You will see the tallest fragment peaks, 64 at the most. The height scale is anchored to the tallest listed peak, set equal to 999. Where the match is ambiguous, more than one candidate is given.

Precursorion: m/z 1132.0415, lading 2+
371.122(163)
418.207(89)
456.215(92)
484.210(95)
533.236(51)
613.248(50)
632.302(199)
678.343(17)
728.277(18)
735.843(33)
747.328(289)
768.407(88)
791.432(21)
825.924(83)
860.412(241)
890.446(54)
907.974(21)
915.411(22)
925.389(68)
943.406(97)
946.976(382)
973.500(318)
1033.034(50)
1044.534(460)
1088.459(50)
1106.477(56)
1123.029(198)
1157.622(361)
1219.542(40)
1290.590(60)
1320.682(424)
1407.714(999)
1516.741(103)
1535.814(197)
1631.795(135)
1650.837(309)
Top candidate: (-17.03)-QSGDLEDKSYLALIDVDENR
Confidence: near certain
Modifications: cyclisation to pyroglutamate on the N-terminus
Molecular formula: C96H151N25O38
Calculated monoisotopic mass: 2262.0652 Da
Matched intensity: 96%
Bonds covered: 14 of 19
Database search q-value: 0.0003
Labelled peaks: b4 (371.122), y3 (418.207), b5 (484.210), y4 (533.236), b6 (613.248), y5 (632.302), b7 (728.277), y6 (747.328), y13^2+ (768.407), y14^2+ (825.924), y7 (860.412), y15^2+ (890.446), a9 (915.411), b9-H2O (925.389), b9 (943.406), y16^2+ (946.976), y8 (973.500), y9 (1044.534), b10-H2O (1088.459), b10 (1106.477), parent-H2O^2+ (1123.029), y10 (1157.622), b11 (1219.542), b12 (1290.590), y11 (1320.682), y12 (1407.714), b14 (1516.741), y13 (1535.814), b15 (1631.795), y14 (1650.837)

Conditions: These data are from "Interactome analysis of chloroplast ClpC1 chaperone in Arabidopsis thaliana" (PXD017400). Source organism: Arabidopsis thaliana. Sample conditions: material: rosette leaf, StrepTactin affinity eluate. Proteins were subjected to digestion with trypsin. What were the spectra measured on? Q Exactive.